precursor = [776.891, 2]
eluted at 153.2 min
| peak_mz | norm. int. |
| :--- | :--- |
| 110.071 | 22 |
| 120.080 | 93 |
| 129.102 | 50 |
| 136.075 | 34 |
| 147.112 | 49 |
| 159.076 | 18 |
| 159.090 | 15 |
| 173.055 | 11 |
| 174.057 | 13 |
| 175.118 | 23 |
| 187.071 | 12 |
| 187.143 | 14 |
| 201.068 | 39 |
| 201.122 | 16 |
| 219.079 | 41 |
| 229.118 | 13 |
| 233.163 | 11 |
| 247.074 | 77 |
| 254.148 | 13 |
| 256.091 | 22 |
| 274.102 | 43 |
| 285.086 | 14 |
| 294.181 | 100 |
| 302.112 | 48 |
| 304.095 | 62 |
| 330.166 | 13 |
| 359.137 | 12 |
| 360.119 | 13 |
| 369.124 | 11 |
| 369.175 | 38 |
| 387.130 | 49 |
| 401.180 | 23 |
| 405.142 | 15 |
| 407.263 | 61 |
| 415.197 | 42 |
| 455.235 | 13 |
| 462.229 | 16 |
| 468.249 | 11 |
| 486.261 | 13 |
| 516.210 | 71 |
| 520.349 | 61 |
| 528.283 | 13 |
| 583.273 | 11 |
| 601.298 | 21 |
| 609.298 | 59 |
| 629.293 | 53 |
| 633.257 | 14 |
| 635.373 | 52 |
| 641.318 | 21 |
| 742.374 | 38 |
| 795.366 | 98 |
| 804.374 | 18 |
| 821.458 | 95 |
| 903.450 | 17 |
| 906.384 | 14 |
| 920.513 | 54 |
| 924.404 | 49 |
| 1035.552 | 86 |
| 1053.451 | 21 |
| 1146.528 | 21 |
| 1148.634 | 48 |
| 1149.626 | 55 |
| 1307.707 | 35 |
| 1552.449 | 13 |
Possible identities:
  MDGTLDVWDIIFK (99%)
Molecular formula: C72H109N15O21S; Theoretical neutral mass: 1551.7643 Da; Source protein: DNAI2 (MEDL_60548, A0A8S3V3F2); Protein positions: 406-418; Order not fixed by the main ion series: M1-D2
Peak assignments: 120.08 imm F | 129.10 y1-H2O+ | 147.11 y1+ | 159.08 GT internal | 159.09 imm W | 173.06 DG internal | 201.12 LD-CO internal | 219.08 a2+ | 229.12 LD internal | 247.07 b2+ | 256.09 DGT-H2O internal | 274.10 DGT internal | 294.18 y2+ | 302.11 WD internal | 304.10 b3+ | 330.17 TLD internal | 387.13 b4-H2O+ | 401.18 DVW internal | 405.14 b4+ | 407.26 y3+ | 415.20 WDI internal | 516.21 DVWD internal | 520.35 y4+ | 528.28 WDII internal | 633.26 b6+ | 635.37 y5+ | 821.46 y6+ | 920.51 y7+ | 1035.55 y8+ | 1146.53 b10+ | 1148.63 y9+
Probable second peptide in the scan: AFVHWYVGEGMEEGEFSEAR (3+, m/z 777.34): 175.12 y1+ | 462.23 y4+ | 609.30 y5+ | 641.32 b5+ | 795.37 y7+ | 903.45 b7+ | 924.40 y8+ | 1053.45 y9+

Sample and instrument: The sample was obtained from Mytilus edulis. Sample details: material: digestive gland mitochondria; extract: phosphoprotein enrichment; treatment: hypoxia-reoxygenation (10 min anoxia, 15 min reoxygenation). Proteins were cut into peptides with trypsin. The peptides were measured on Q Exactive.